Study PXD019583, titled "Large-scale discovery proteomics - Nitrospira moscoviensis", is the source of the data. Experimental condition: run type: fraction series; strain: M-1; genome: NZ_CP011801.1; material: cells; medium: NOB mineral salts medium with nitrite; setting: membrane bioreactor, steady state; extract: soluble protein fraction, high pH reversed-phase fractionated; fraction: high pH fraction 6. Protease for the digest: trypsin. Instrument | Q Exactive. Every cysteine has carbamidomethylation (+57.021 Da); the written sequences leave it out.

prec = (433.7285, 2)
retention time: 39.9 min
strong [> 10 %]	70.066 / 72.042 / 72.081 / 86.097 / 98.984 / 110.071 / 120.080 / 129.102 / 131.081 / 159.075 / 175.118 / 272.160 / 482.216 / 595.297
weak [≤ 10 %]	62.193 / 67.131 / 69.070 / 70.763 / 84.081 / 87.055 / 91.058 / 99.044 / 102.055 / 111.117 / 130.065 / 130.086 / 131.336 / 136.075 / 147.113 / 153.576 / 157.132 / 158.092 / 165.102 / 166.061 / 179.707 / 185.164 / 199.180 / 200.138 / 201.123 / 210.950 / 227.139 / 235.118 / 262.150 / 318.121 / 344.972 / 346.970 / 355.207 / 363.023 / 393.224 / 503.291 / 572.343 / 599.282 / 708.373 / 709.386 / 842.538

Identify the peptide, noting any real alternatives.
SALIFCR (95%)

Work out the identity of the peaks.
y1 = 175.118 | y3 = 482.216 | y4 = 595.297 | y5 = 708.373 | b2 = 159.075 | b3 = 272.160 | y1-NH3 = 158.092 | y2-NH3 = 318.121 | a2 = 131.081 | L/I immonium = 86.097 | F immonium = 120.080